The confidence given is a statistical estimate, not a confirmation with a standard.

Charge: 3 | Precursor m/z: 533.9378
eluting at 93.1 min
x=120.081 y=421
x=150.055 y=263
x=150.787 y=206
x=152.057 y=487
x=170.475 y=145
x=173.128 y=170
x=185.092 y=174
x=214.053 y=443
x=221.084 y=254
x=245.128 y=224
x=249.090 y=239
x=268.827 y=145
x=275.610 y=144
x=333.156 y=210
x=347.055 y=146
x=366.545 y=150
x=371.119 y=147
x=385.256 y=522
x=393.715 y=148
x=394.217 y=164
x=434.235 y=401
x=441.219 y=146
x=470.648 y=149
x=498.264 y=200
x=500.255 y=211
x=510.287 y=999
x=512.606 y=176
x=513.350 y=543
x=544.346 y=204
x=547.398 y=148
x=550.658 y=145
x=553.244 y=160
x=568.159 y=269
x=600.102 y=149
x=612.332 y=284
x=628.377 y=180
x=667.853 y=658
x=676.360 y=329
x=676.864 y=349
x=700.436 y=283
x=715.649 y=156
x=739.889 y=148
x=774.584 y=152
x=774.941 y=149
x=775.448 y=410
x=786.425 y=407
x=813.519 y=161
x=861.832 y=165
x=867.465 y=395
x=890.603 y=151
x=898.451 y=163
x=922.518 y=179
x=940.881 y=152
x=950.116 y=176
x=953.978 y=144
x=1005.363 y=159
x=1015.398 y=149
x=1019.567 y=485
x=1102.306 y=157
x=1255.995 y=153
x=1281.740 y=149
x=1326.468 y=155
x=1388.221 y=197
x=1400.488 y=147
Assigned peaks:
  385.256 y3
  513.350 y4
  628.377 y5
  775.448 y6
  922.518 y7
  1019.567 y8
  510.287 y8++
  612.332 y10++
  676.360 y11++
  500.255 y12+++
  249.090 b2
  667.853 y11-NH3++
  185.092 b2-CH4SO
  512.606 prec-CH4SO+++
  333.156 int QGF
  120.081 immonium F
  676.864 y11++ M+1
Top hit: TM[+15.9949]QGFPFFDKPIR
Confidence: 99%
Intensity explained: 41%
Cleavages seen: 9 of 12
Source protein: RRM domain-containing protein (CHLRE_13g566700v5, A0A2K3CZB9)
Location: 68-80
Protein's organism: Chlamydomonas reinhardtii
Precursor neutral mass: 1598.792 Da
Residues the ladder does not order: G4-F5, P11-R13

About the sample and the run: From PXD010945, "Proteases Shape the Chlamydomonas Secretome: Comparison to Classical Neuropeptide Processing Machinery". The material is from Chlamydomonas reinhardtii. Cleavage enzyme: trypsin. The mass spectrometer was Orbitrap Fusion.